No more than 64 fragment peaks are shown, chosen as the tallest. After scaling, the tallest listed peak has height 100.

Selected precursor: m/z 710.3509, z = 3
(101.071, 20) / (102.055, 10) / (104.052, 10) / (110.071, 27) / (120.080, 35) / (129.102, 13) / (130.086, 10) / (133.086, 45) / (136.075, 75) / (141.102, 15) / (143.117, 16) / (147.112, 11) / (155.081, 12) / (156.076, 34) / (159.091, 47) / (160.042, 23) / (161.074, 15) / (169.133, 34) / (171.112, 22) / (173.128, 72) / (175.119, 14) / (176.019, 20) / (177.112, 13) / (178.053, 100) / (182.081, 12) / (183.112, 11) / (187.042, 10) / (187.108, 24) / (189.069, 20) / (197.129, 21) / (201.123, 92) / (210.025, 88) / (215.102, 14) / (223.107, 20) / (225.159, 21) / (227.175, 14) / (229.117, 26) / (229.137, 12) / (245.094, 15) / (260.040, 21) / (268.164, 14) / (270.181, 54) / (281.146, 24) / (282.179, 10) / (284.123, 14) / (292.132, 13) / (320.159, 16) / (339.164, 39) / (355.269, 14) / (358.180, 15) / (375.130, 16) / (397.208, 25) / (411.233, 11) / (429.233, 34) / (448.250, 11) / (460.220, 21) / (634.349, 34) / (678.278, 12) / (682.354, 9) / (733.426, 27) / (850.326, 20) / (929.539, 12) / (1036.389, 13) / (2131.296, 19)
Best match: VTSPSGEYEYSPVVSVATTR
Est. probability: 0.90
Modifications: none | Molecular formula: C93H145N23O34 | Monoisotopic mass: 2128.0324 Da | Backbone bonds with an ion: 6 of 19 | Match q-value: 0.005 | Organism: Mus musculus | Residues whose order the peaks leave open: V1-T2, S3-S11, P12-V13, S15-V16, A17-T19
Peak assignments:
102.06: immonium E
136.08: immonium Y
173.13: a2
175.12: y1
183.11: b2-18
201.12: b2
448.25: y4
634.35: y6
733.43: y7
929.54: y9

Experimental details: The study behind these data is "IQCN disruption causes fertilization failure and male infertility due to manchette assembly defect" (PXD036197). The sample comes from Mus musculus. Sample details: strain: C57BL/6J; material: testis; time: 8 weeks of age; extract: calmodulin immunoprecipitation eluate. Peptides were generated by digestion with trypsin. Acquisition was done on Q Exactive HF. Processing: isotope clusters collapsed and converted to charge 1; other peaks left as measured.